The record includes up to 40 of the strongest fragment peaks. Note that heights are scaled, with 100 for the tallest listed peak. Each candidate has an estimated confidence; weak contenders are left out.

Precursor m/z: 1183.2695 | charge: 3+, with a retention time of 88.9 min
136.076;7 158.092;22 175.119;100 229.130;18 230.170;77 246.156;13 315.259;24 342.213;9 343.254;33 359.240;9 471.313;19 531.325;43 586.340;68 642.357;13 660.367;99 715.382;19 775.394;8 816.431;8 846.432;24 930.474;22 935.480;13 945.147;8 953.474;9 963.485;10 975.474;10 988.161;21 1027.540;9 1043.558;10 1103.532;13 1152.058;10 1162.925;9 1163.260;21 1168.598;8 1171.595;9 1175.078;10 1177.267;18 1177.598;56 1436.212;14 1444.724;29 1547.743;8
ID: [+229.1629]-LQDETNLRLEAENNLAAYR[+0.9840]QEADEATLAR
Confidence: toss-up, 50%
Close rivals: [+229.1629]-LQDETNLR[+0.9840]LEAENNLAAYRQEADEATLAR (long shot, 35%); [+229.1629]-LQDETNLRLEAENNLAAYRQEADEATLAR at M+1 (long shot, 5%)
From protein: Glial fibrillary acidic protein (Gfap, P03995); Residues: 152-180; Organism: Mus musculus; Observed mass: 3546.787 Da
Matched peaks (first sequence): 175.12: y1 | 660.37: y6 | 230.17: cleaved tag | 586.34: b3 | 1177.60: parent-NH3³⁺ | 531.33: y5 | 343.25: b1 | 1444.72: b23²⁺ | 315.26: a1 | 846.43: y8 | 930.47: b6 | 158.09: y1-NH3 | 988.16: y26³⁺ | 471.31: b2 | 715.38: b4 | 1177.27: parent-H2O³⁺ | 229.13: y2-NH3 | 1436.21: b23-NH3²⁺ | 246.16: y2 | 1103.53: y10 | 935.48: b14²⁺ | 642.36: y6-H2O | 975.47: y9 | 1043.56: b7 | 1175.08: y21²⁺ | 1027.54: b16²⁺ | 359.24: y3 | 342.21: y3-NH3 | 816.43: b5 | 775.39: y7 | 1547.74: y14-H2O | 136.08: imm(Y)

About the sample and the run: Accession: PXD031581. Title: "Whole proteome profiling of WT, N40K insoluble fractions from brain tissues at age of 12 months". Taxon: Mus musculus. Sample conditions: run type: fraction series; material: hippocampus; time: 12 months of age; extract: RIPA-insoluble fraction (8 M urea, 2% SDS); tmt mix: wild type and N40K transgenic; fraction: 29. The peptides come from proteins digested with trypsin. These are HCD spectra acquired on Q Exactive HF.